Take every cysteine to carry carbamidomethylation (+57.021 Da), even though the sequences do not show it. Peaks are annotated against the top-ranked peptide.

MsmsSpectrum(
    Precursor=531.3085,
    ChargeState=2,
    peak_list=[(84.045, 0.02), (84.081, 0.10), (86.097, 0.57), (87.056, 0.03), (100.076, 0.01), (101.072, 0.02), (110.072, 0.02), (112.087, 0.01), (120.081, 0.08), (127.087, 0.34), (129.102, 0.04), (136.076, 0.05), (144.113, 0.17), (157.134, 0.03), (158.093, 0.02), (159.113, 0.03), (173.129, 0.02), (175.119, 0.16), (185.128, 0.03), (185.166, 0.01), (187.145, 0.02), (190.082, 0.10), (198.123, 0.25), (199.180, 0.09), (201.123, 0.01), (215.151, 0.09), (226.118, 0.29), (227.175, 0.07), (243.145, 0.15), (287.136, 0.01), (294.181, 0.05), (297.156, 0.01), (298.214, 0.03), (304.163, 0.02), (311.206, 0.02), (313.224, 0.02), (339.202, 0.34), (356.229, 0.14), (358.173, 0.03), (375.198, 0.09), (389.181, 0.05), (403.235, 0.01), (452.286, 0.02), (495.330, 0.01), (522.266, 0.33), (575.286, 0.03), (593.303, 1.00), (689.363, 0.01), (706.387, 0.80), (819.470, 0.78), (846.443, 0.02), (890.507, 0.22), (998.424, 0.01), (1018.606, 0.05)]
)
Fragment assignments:
175.12: y1
304.16: y2
375.20: y3
522.27: y4
593.30: y5
297.16: y5++
706.39: y6
819.47: y7
890.51: y8
243.15: b2
356.23: b3
158.09: y1-NH3
287.14: y2-NH3
358.17: y3-NH3
689.36: y6-NH3
226.12: b2-NH3
339.20: b3-NH3
452.29: b4-NH3
144.11: a1
215.15: a2
157.13: internal AL-CO
185.13: internal AL
199.18: internal LL-CO
227.18: internal LL
298.21: internal ALL
403.24: internal LAFA
84.05: imm(E-H2O)
86.10: imm(L/I)
112.09: imm(R-NH3)
120.08: imm(F)
Candidate peptides:
  K[Carbamyl]ALLAFAER 85%
  [Carbamyl]-KALLAFAER 5%
Mods: carbamylation on K1 | Precursor error: -0.5 ppm | Intensity explained: 81% | Backbone bonds with an ion: 8 of 8

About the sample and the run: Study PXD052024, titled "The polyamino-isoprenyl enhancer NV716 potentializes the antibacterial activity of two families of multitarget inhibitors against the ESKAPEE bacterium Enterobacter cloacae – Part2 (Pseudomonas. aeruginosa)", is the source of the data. The sample comes from Pseudomonas aeruginosa BWHPSA046. The sample: strain: PAO1; material: total cell lysate; extract: streptavidin enrichment of desthiobiotin-clicked proteins. For digestion, trypsin was used. Measurements were performed with Q Exactive Plus as the instrument. Fragment m/z values are singly charged equivalents where a charge could be assigned, and as recorded otherwise.